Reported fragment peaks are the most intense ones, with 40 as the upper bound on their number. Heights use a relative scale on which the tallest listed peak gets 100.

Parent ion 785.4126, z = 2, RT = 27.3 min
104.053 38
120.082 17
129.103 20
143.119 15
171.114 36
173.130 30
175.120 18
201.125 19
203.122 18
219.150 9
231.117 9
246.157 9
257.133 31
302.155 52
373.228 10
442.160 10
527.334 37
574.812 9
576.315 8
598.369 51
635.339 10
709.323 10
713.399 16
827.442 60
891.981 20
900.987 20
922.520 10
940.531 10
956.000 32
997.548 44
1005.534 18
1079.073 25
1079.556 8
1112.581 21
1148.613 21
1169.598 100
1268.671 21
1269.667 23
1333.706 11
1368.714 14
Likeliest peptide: VAMVGDGINDAPALAR - 0.99
Molecular formula: C66H112N20O22S
Calculated monoisotopic mass: 1568.7981 Da
Precursor mass error: +8.0 ppm
Explained intensity: 63%
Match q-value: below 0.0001
Source protein: Copper-translocating P-type ATPase (C3Y92_05165, A0A4P6HJM1)
Location: 710-725
Order taken from the database: V1-A2, P12-L14
Peaks accounted for:
104.053 38 imm(M)
120.082 17 unassigned
129.103 20 unassigned
143.119 15 a2
171.114 36 b2
173.130 30 unassigned
175.120 18 y1
201.125 19 unassigned
203.122 18 int MV-CO
219.150 9 unassigned
231.117 9 int MV
246.157 9 y2
257.133 31 unassigned
302.155 52 b3
373.228 10 unassigned
442.160 10 unassigned
527.334 37 y5
574.812 9 unassigned
576.315 8 unassigned
598.369 51 y6
635.339 10 unassigned
709.323 10 unassigned
713.399 16 y7
827.442 60 y8
891.981 20 unassigned
900.987 20 unassigned
922.520 10 y9-H2O
940.531 10 y9
956.000 32 unassigned
997.548 44 y10
1005.534 18 unassigned
1079.073 25 unassigned
1079.556 8 unassigned
1112.581 21 y11
1148.613 21 unassigned
1169.598 100 y12
1268.671 21 y13
1269.667 23 y13 isotope
1333.706 11 unassigned
1368.714 14 unassigned

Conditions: Experimental condition: material: cells; genotype: wild type; treatment: electron donor: methanol; dose: 20 mM; medium: sulfate basal medium with cobalt and vitamin B12; time: mid-exponential phase. Digestion enzyme: trypsin. Spectra were acquired by HCD fragmentation; the instrument was Orbitrap Exploris 480.